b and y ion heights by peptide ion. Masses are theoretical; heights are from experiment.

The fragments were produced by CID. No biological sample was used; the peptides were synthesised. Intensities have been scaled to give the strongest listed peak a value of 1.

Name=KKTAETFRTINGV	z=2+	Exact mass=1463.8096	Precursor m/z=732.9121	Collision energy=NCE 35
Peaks
257.197, 0.11 b2
289.151, 0.02 y3
330.190, 0.02 b6++
330.195, 0.02 y6++
358.245, 0.05 b3
402.235, 0.01 y4
429.282, 0.07 b4
454.253, 0.02 y8++
481.775, 0.01 b8++
503.282, 0.06 y5
518.775, 0.01 y9++
532.298, 0.08 b9++
554.293, 0.02 y10++
558.325, 0.13 b5
588.840, 0.30 b10++
645.862, 0.56 b11++
659.372, 0.29 b6
659.383, 0.29 y6
668.865, 1.00 y12++
674.373, 0.30 b12++
806.441, 0.22 b7
806.452, 0.22 y7
907.500, 0.39 y8
962.542, 0.08 b8
1036.542, 0.29 y9
1063.589, 0.03 b9
1107.579, 0.29 y10
1176.674, 0.12 b10
1208.627, 0.81 y11
1290.716, 0.01 b11
1336.722, 0.05 y12
END

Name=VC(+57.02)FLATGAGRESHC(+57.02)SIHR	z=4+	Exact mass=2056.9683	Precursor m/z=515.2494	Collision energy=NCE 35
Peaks
171.436, 0.01 y4+++
175.119, 0.04 y1
213.135, 0.01 y3++
260.106, 0.29 b2
270.466, 0.01 y6+++
299.477, 0.01 y7+++
312.178, 0.02 y2
336.666, 0.05 y5++
342.491, 0.01 y8+++
394.525, 0.01 y9+++
405.195, 0.02 y6++
407.175, 0.09 b3
413.532, 0.03 y10+++
425.262, 0.03 y3
437.211, 0.02 y11+++
448.711, 0.09 y7++
456.218, 0.06 y12+++
462.891, 0.04 b13+++
489.901, 0.17 y13+++
512.294, 0.01 y4
517.266, 0.01 b10++
520.259, 0.01 b4
545.245, 0.07 b15+++
551.274, 0.50 y15+++
581.787, 0.02 b11++
591.283, 0.05 y9++
591.296, 0.05 b5
619.794, 0.08 y10++
625.303, 0.02 b12++
628.626, 0.05 b17+++
653.641, 1.00 y17+++
655.313, 0.10 y11++
672.325, 0.07 y5
683.823, 0.20 y12++
692.344, 0.02 b6
693.833, 0.03 b13++
734.347, 0.15 y13++
749.365, 0.01 b7
769.866, 0.33 y14++
773.848, 0.01 b14++
809.384, 0.01 y6
817.364, 0.01 b15++
820.402, 0.01 b8
873.906, 0.01 b16++
877.424, 0.01 b9
896.416, 0.01 y7
899.942, 0.01 y16++
1162.567, 0.01 b11
1249.599, 0.01 b12
END

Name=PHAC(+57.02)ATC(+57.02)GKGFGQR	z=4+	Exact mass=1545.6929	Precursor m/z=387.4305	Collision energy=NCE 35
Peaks
118.063, 0.01 b2++
152.092, 0.01 y2++
175.119, 0.01 y1
180.603, 0.01 y3++
231.466, 0.01 y6+++
233.597, 0.04 b4++
235.119, 0.12 b2
254.137, 0.01 y4++
269.116, 0.05 b5++
282.648, 0.01 y5++
303.178, 0.01 y2
303.817, 0.08 y8+++
306.156, 0.09 b3
319.639, 0.20 b6++
328.478, 0.01 b9+++
337.499, 0.15 y9+++
346.696, 0.01 y6++
347.485, 0.01 b10+++
360.199, 0.11 y3
361.178, 0.16 y10+++
375.206, 0.32 y7++
399.655, 0.01 b7++
414.522, 0.02 y11+++
415.515, 0.01 b12+++
428.165, 0.01 b8++
438.201, 0.03 y12+++
455.222, 1.00 y8++
458.201, 0.03 b13+++
466.187, 0.08 b4
483.887, 0.02 y13+++
492.213, 0.01 b9++
505.745, 0.23 y9++
507.267, 0.02 y4
520.724, 0.01 b10++
537.224, 0.10 b5
541.264, 0.07 y10++
564.289, 0.03 y5
594.258, 0.01 b11++
621.279, 0.01 y11++
638.271, 0.02 b6
656.798, 0.01 y12++
692.384, 0.01 y6
725.327, 0.01 y13++
749.405, 0.01 y7
798.302, 0.01 b7
855.324, 0.01 b8
909.436, 0.01 y8
END